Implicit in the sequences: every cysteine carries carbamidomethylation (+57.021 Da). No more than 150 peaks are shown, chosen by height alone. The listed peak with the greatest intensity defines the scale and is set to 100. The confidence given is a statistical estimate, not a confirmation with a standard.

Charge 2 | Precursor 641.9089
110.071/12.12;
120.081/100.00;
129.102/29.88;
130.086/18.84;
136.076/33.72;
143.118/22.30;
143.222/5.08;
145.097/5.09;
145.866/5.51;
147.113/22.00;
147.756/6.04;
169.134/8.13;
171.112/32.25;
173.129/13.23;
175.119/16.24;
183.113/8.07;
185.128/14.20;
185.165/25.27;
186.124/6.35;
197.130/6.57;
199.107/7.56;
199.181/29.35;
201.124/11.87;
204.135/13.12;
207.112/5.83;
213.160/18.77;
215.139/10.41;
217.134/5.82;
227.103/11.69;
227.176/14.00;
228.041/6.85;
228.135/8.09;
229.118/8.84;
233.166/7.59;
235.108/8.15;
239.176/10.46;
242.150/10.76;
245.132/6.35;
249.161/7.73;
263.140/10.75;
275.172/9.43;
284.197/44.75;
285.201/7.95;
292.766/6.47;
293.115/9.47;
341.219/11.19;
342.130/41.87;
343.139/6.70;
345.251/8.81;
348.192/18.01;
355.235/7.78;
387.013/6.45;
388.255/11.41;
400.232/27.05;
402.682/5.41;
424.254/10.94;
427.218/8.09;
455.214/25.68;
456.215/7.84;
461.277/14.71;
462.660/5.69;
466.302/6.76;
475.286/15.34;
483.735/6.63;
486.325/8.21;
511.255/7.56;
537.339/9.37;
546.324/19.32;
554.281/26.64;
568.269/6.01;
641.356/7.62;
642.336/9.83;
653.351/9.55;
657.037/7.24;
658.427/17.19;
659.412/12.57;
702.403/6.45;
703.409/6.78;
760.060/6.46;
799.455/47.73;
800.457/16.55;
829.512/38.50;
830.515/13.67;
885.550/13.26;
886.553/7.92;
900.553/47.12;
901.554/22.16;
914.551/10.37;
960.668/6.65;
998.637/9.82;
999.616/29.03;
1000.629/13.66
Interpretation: GLIVAGLLASLAGK
Estimated probability: 99%
Elemental formula: C59H107N15O16 | Calculated mass: 1281.8020 Da | Bond coverage: 11 of 13 | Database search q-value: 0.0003 | Order not fixed by the main ion series: G1-L2, G6-L7
Identified fragments: y1 at 147.113, y2 at 204.135, y3 at 275.172, y4 at 388.255, y5 at 475.286, y6 at 546.324, y7 at 659.412, y9 at 829.512, y10 at 900.553, y11 at 999.616, b2 at 171.112, b3 at 284.197, y1-H2O at 129.102, y1-NH3 at 130.086, y2-H2O at 186.124, a2 at 143.118, int VAG at 228.135, int AGL at 242.150, int IVAG at 341.219, int AGLL at 355.235, b3 iso1 at 285.201, y9 iso1 at 830.515, y10 iso1 at 901.554
Likely interfering peptide: ILAYLYEFLPEDIVVK (3+, m/z 642.36): b2 at 227.176, y3 at 345.251, b4 at 461.277, y6 at 702.403, y7 at 799.455

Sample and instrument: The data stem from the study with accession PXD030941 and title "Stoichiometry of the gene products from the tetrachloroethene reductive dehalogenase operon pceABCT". Sample: Dehalobacter restrictus. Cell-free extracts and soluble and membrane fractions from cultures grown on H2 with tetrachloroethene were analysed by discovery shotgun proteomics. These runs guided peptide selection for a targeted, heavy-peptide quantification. The protease here was trypsin. Recorded with HCD fragmentation (instrument: Orbitrap Exploris 480).